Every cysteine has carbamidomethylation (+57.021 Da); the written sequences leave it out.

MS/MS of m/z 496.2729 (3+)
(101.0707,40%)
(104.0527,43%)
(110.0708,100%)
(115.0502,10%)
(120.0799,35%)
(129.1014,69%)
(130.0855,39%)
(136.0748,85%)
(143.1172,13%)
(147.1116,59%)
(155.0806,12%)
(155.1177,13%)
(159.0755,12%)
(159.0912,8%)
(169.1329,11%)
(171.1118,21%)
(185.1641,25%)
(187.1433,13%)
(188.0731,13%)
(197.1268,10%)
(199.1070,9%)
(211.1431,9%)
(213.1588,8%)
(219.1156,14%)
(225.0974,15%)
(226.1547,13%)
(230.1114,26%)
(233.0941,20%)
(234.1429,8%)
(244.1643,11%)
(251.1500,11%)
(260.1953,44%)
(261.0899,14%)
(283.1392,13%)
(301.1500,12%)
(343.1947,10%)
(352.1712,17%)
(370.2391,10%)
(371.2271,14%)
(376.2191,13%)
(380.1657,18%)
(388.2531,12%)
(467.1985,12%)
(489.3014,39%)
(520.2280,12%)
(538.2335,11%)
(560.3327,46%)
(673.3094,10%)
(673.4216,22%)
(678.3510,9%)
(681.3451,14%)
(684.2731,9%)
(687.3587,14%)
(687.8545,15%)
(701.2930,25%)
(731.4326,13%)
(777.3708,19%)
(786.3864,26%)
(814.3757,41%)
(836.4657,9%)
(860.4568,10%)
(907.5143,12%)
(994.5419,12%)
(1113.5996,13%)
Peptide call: IGGQHSAYIATQLK, 0.99
PTMs: none | Intensity explained: 64% | Bonds covered: 10 of 13 | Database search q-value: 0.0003 | Observed mass: 1485.797 Da
Peak identities:
immonium Q: 101.07
immonium H: 110.07
internal-GG: 115.05
y1-H2O: 129.10
y1-NH3: 130.09
immonium Y: 136.07
a2: 143.12
y1: 147.11
internal-SA: 159.08
b2: 171.11
internal-HS: 225.10
internal-TQ: 230.11
y2: 260.20
internal-ATQ-H2O: 283.14
internal-ATQ: 301.15
internal-TQL: 343.19
y3-NH3: 371.23
internal-GGQH: 380.17
y3: 388.25
y4: 489.30
y5: 560.33
y6: 673.42
y13-H2O^2: 678.35
y13^2: 687.36
y13^2 M+1: 687.85
a8: 786.39
b8: 814.38
y8: 907.51
y9: 994.54
y10-H2O: 1113.60

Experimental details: Enzyme used for proteolysis: trypsin. Tandem mass spectra were obtained on Q Exactive. The software merged each recognised isotope cluster into one peak at charge 1.